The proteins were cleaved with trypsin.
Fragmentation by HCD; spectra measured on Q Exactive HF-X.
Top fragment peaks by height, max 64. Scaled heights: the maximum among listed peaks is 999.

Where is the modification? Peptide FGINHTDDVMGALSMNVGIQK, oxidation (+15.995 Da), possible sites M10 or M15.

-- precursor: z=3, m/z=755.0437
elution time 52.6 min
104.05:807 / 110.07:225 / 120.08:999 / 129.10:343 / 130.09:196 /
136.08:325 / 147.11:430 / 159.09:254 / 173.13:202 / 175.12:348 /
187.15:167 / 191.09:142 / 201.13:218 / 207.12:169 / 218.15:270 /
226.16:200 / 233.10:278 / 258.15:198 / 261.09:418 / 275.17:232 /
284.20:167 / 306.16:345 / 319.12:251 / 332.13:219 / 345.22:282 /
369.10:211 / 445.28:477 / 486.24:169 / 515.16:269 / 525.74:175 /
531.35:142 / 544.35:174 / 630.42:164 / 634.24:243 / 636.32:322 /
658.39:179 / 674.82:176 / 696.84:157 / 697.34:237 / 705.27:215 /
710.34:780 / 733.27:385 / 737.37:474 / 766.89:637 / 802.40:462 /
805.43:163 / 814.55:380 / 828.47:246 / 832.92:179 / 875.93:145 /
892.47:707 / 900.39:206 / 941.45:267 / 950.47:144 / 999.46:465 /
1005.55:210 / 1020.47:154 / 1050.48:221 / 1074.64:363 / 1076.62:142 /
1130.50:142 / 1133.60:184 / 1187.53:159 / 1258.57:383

M15 fits y8+ at 892.47, y9+ at 1005.55 and b12+ at 1258.57; the alternative, M10, fails to. The site turns out to be M15: FGINHTDDVMGALSM(ox)NVGIQK.

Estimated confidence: near certain, 99%
Annotation: F immonium at 120.08 | M immonium at 104.05 | y8+ at 892.47 | y4+ at 445.28 | b9+ at 999.46 | y1+ at 147.11 | b12+ at 1258.57 | y1-H2O+ at 129.10 | y2+ at 275.17 | H immonium at 110.07 | b20-NH3++ at 1050.48 | y9+ at 1005.55 | b8+ at 900.39 | y2-NH3+ at 258.15 | y1-NH3+ at 130.09 | y11+ at 1133.60 | y6+ at 658.39 | y5+ at 544.35 | y7+ at 805.43 | b11+ at 1187.53 | b10+ at 1130.50